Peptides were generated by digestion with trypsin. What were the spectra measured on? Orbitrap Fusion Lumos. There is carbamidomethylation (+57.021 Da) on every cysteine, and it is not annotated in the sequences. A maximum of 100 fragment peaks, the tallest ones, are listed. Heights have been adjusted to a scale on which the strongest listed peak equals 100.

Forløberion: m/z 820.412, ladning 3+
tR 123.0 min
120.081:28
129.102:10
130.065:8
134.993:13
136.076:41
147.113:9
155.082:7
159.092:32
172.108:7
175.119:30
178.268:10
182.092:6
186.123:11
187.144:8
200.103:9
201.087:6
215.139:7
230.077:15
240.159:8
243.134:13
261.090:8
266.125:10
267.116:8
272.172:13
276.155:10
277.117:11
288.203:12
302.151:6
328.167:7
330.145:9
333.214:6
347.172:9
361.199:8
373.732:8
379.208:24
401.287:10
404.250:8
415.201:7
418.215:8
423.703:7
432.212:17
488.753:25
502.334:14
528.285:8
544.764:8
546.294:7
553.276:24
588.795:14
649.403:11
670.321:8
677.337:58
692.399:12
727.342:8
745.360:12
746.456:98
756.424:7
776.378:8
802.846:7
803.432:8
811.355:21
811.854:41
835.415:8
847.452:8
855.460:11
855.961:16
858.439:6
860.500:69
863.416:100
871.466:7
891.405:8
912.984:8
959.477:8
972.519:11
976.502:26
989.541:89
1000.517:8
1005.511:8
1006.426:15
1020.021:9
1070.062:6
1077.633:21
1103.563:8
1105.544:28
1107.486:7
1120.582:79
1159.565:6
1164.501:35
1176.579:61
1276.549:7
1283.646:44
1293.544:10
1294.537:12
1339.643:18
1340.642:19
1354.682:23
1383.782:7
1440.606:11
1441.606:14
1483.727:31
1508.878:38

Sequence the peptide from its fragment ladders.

Neutral precursor mass: 2458.214 Da, from m/z 820.412 at charge 3+.

Series: y; read from: C-terminus; start: water plus a proton (19.018):
y1 175.119: +156.101 = R
y2 288.203: +113.084 = L/I
y3 401.287: +113.084 = L/I
y4 502.334: +101.047 = T
y5 649.403: +147.069 = F
y6 746.456: +97.053 = P
y7 860.500: +114.044 = N
y8 989.541: +129.041 = E
y9 1120.582: +131.041 = M
y10 1283.646: +163.064 = Y
y11 1354.682: +71.036 = A
y12 1483.727: +129.045 = E
MH+ exceeds the last y ion by 975.49, corresponding to a gap of unknown composition

The b series goes from the N-terminus, and its starting value is a proton (1.007):
b2 266.125: +265.118 = a gap (could be H + Q, in either order)
b3 379.208: +113.083 = L/I
b(n) 677.337: +298.129 = a gap of unknown composition
b(n) 863.416: +186.079 = W
b(n) 976.502: +113.086 = L/I
b(n) 1105.544: +129.042 = E
b(n) 1176.579: +71.035 = A
b(n) 1339.643: +163.064 = Y

Partial sequence: {265.118}L{298.129}WLEAYMENPFTLLR. Any L could be I.

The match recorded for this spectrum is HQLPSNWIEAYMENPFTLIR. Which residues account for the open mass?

The gap of 265.118 is HQ, calculated 265.117.
The gap of 298.129 is PSN, calculated 298.128.
The peptide's calculated mass is 2458.210 Da.

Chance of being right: 99%
Peak labels:
b7 863.416
y6 746.456
y8 989.541
y9 1120.582
y7 860.500
b10 1176.579
b6 677.337
y10 1283.646
imm(Y) 136.076
imm(W) 159.092
y12 1483.727
y1 175.119
imm(F) 120.081
b9 1105.544
b8 976.502
b8++ 488.753
b9++ 553.276
b3 379.208
y11 1354.682
b11 13C 1340.642
b11 1339.643
b7++ 432.212
b10++ 588.795
y4 502.334
int. IE 243.134
y2 288.203
y8-NH3 972.519
y5 649.403
y3 401.287
b2 266.125
int. ME 261.090
y6++ 373.732
b3-H2O 361.199
b9-NH3++ 544.764
int. TL-CO 187.144
b8-NH3 959.477
int. PSNWIE 727.342
y9-NH3 1103.563
b11++ 670.321
int. TL 215.139
b7-NH3++ 423.703
int. EA 201.087